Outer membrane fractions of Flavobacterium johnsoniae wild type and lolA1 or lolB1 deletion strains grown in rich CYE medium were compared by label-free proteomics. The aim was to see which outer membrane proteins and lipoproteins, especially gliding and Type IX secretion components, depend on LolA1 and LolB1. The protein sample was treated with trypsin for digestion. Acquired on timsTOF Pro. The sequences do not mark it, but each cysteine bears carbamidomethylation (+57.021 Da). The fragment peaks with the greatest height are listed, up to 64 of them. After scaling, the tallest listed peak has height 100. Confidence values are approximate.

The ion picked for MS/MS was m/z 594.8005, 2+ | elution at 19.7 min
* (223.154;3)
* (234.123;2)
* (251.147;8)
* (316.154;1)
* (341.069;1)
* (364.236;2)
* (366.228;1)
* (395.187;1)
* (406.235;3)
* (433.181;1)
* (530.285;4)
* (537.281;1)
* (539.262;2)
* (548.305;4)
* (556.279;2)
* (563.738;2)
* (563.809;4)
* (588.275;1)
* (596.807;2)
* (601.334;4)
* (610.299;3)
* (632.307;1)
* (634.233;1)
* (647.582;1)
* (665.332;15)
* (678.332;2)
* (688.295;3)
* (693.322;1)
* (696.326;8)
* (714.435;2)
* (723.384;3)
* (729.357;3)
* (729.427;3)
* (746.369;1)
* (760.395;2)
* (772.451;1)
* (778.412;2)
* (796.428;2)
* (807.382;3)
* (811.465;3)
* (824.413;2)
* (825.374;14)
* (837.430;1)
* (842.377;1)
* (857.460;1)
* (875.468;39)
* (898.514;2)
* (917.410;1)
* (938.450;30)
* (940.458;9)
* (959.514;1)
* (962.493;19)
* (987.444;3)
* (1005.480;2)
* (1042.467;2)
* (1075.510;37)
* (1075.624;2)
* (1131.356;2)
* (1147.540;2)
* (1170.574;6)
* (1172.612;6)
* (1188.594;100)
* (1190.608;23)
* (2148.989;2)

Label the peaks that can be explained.
696.326 -> y6, 825.374 -> y7, 938.450 -> y8, 1075.510 -> y9, 251.147 -> b2, 364.236 -> b3, 824.413 -> b7, 1042.467 -> b9, 223.154 -> a2, 1188.594 -> prec

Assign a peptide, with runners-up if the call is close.
  LHIETTEMSK	high

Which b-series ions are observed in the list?
b2, b3, b7 and b9.

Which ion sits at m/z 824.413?
The ion b7 gives the peak at m/z 824.413; it corresponds to the first 7 residues (LHIETTE), charge 1+.

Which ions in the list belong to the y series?
y6, y7, y8 and y9.